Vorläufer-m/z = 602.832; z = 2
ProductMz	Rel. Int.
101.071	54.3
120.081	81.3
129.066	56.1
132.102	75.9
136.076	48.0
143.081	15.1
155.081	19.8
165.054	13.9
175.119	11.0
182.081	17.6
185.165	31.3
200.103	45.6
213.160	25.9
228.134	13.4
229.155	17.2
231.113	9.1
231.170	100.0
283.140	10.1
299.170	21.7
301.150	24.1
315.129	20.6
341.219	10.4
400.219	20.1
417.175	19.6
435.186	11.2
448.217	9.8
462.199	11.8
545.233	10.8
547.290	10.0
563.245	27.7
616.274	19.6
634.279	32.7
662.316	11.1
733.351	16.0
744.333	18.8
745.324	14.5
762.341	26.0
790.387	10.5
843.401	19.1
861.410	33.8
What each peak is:
- 101.071: a2+
- 120.081: Imm-F
- 129.066: b2+
- 132.102: y1+
- 143.081: AA internal
- 200.103: b3+
- 213.160: y2-H2O+
- 228.134: QV internal
- 231.170: y2+
- 283.140: TAQ-H2O internal
- 299.170: AQV internal
- 301.150: TAQ internal
- 315.129: b4+
- 341.219: QVI internal
- 400.219: TAQV internal
- 435.186: ADFT internal
- 448.217: FTAQ internal
- 462.199: b5+
- 545.233: b6-H2O+
- 563.245: b6+
- 616.274: b7-H2O+
- 634.279: b7+
- 744.333: b8-H2O+
- 762.341: b8+
- 843.401: b9-H2O+
- 861.410: b9+
ID: GAADFTAQVIVL [99%]
Calculated monoisotopic mass: 1203.6499 Da
Matched intensity: 76%
Precursor neutral mass: 1203.649 Da
Specificity: one end was not made by the enzyme
Order not shown by the fragments: G1-A2

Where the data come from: Sample from Drosophila melanogaster. Digestion of the proteins employed trypsin. Peptides were fragmented with HCD and the spectra were recorded on Q Exactive.